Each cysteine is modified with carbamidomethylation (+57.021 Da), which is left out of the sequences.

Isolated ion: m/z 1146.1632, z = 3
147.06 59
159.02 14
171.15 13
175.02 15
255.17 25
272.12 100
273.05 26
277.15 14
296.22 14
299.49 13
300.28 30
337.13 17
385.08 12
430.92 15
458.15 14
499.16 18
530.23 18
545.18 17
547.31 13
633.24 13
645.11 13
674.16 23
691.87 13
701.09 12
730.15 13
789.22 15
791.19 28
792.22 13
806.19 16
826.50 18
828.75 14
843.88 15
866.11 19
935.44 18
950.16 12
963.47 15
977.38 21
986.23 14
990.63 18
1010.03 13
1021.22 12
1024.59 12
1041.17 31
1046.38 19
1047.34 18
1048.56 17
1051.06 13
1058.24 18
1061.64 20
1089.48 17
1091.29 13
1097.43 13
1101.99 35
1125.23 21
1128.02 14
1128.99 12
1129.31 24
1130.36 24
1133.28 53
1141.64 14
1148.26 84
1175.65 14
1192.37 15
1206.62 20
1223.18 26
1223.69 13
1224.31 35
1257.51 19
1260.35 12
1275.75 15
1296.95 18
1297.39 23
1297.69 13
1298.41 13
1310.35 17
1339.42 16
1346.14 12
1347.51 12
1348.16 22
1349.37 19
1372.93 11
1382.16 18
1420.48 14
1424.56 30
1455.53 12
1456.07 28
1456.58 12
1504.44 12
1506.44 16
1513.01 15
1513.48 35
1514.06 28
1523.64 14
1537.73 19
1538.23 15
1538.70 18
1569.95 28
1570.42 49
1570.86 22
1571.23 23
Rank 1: WILDTDTFNEWM(ox)NEEDYEVSDDKSPVSR 99%
Modified residues: oxidation on M12; Error: -1.4 ppm; Matched intensity: 15%; Bond coverage: 8 of 27; From protein: SWI/SNF complex subunit SMARCC2 (Smarcc2, Q6PDG5); Location: 241-268; Taxon: Mus musculus
Peak labels: 175.02 y1 | 458.15 y4 | 545.18 y5 | 990.63 y9 | 1089.48 y10 | 1223.18 y20(2+) | 1513.01 y25(2+) | 300.28 b2 | 1224.31 b19(2+) | 272.12 a2 | 159.02 imm W

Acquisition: Origin (species): Mus musculus. Protease for the digest: trypsin. Instrument and fragmentation method: Orbitrap Fusion Lumos, HCD. Fragment tolerance: 0.5 m/z.